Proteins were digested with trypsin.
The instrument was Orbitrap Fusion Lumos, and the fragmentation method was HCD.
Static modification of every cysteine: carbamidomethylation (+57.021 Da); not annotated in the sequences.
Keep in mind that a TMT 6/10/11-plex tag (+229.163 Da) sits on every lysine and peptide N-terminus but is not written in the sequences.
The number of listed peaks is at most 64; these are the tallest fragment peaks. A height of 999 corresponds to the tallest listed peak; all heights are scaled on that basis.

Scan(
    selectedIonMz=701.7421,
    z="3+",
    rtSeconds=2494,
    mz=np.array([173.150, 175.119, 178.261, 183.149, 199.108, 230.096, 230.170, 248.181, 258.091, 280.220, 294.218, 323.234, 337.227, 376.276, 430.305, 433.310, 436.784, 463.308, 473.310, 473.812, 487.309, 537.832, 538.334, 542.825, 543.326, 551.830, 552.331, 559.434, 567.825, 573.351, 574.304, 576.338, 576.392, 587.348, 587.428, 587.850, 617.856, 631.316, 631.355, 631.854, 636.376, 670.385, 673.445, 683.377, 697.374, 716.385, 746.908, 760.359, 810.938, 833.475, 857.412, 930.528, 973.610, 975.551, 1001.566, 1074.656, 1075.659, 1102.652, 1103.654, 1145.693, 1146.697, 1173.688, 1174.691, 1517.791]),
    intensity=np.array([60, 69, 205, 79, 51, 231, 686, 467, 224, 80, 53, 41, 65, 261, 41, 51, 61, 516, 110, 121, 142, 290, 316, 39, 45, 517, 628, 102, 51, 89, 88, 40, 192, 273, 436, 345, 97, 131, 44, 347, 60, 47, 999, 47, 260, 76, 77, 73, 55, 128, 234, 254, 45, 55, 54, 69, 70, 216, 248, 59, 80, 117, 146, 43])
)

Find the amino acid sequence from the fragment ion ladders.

Neutral mass 2102.204 Da (precursor m/z 701.7421, 3+).

y ions: C-terminus first, starting mass water plus a proton (19.018):
y1 376.276: +357.258 = K(+229.16)
y2 463.308: +87.032 = S
y3 576.392: +113.084 = L/I
y4 673.445: +97.053 = P
y5 833.475: +160.030 = C(+57.02)
y6 930.528: +97.053 = P
y7 1001.566: +71.038 = A
Whole peptide (MH+) minus the last y ion: 1101.65 = a gap that this step does not resolve

b ions in order from the N-terminus, measured from a proton (1.007):
b1 587.428: +586.421 = K(+229.16) with the terminal +229.16
b ion 973.610: +386.182 = a gap that this step does not resolve
b ion 1102.652: +129.042 = E
b ion 1173.688: +71.036 = A

Partial sequence: K(386.182 Da)EAPCPLSK. Read L as L or I.

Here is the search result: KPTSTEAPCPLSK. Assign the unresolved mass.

The gap of 386.182 is PTST, calculated 386.180.
Its calculated mass is 2102.201 Da, and the precursor gives 2102.204.

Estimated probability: 99%
Fragment annotation:
- y1, 376.276
- y2, 463.308
- y3, 576.392
- y4, 673.445
- y4^2, 337.227
- y5, 833.475
- y6, 930.528
- y7, 1001.566
- b1, 587.428
- b1^2, 294.218
- b4^2, 436.784
- b5, 973.610
- b5^2, 487.309
- b6, 1102.652
- b6^2, 551.830
- b7, 1173.688
- b7^2, 587.348
- b6-18^2, 542.825
- a1, 559.434
- a6, 1074.656
- a7, 1145.693
- internal-PT, 199.108
- internal-PC-28, 230.096
- internal-PC, 258.091
- whole tag, 230.170
- b6-18^2 iso1, 543.326
- b6^2 iso1, 552.331
- b7^2 iso1, 587.850
- a6 iso1, 1075.659
- b6 iso1, 1103.654
- a7 iso1, 1146.697
- b7 iso1, 1174.691